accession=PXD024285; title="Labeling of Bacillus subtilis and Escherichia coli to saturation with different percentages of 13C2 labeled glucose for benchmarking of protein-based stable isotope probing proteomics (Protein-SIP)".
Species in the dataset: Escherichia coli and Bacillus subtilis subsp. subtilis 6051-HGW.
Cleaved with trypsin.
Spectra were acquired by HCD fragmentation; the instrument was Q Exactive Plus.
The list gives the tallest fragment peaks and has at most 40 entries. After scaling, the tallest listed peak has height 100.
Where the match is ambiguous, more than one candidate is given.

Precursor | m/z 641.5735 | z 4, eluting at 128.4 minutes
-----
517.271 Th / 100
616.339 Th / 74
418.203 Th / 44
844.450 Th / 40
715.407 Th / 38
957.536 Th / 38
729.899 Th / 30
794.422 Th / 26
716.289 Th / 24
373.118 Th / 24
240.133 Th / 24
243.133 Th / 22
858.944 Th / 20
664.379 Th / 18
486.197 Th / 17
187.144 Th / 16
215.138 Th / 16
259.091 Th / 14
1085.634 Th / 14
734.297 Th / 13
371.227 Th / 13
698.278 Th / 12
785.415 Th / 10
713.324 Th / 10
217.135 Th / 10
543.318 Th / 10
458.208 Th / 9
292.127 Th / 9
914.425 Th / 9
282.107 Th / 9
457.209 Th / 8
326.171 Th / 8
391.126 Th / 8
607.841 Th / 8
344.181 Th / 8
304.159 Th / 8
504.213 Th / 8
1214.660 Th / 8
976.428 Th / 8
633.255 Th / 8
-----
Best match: EC[Carbamidomethyl]TLETLEEMLEKLEVVVNER, near certain
Mods: carbamidomethylation on C2
Molecular formula: C108H183N27O40S2
Calculated monoisotopic mass: 2562.2557 Da
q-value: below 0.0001
Protein: DNA-binding protein H-NS (hns, P0ACG0)
Protein positions: 20-40
Species: Escherichia coli
Measured neutral mass: 2562.265 Da
Order not fixed by the main ion series: E1-T3, E20-R21
Annotated peaks: 304.159 (y2), 418.203 (y3), 517.271 (y4), 616.339 (y5), 715.407 (y6), 844.450 (y7), 957.536 (y8), 1085.634 (y9), 543.318 (y9++), 1214.660 (y10), 607.841 (y10++), 664.379 (y11++), 729.899 (y12++), 794.422 (y13++), 858.944 (y14++), 391.126 (b3), 504.213 (b4), 633.255 (b5), 734.297 (b6), 976.428 (b8), 785.415 (y13-H2O++), 373.118 (b3-H2O), 486.197 (b4-H2O), 716.289 (b6-H2O), 187.144 (TL-CO internal), 215.138 (TL internal), 243.133 (LE internal), 259.091 (EE internal), 326.171 (TLE-H2O internal), 344.181 (TLE internal), 371.227 (LEK internal)